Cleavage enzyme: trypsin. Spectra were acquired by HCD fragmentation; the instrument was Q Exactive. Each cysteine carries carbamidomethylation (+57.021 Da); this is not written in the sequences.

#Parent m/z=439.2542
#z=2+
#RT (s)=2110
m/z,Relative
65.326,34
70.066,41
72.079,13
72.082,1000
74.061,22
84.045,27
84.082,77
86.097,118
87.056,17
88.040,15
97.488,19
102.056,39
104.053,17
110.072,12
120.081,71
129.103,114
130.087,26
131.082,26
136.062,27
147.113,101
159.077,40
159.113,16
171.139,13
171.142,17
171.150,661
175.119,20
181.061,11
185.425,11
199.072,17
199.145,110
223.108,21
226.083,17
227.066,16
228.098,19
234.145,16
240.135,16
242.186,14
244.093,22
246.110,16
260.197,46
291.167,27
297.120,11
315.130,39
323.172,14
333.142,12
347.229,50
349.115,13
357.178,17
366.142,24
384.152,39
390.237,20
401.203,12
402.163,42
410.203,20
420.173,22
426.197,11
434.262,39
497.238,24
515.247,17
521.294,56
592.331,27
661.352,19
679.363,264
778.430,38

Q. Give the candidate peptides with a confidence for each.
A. VVSASSSIK
Confidence: confident

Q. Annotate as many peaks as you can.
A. 72.08 imm(V), 171.15 a2, 679.36 y7, 86.10 imm(L/I), 129.10 y1-H2O, 199.15 b2, 147.11 y1, 84.08 imm(K-NH3), 521.29 y5, 347.23 y3, 260.20 y2, 159.08 int SA, 434.26 y4, 778.43 y8, 592.33 y6, 130.09 y1-NH3, 131.08 int SA-CO, 228.10 int SAS-H2O, 661.35 y7-H2O, 246.11 int SAS, 242.19 y2-H2O, 333.14 int SASS

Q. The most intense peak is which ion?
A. The annotation at m/z 72.082 is imm(V), which stands for the immonium ion of valine.

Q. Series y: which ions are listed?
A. y1, y2, y3, y4, y5, y6, y7 and y8.

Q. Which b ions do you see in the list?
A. b2.

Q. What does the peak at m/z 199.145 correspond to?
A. The annotation at m/z 199.145 is b2, which stands for the first 2 residues (VV), charge 1+.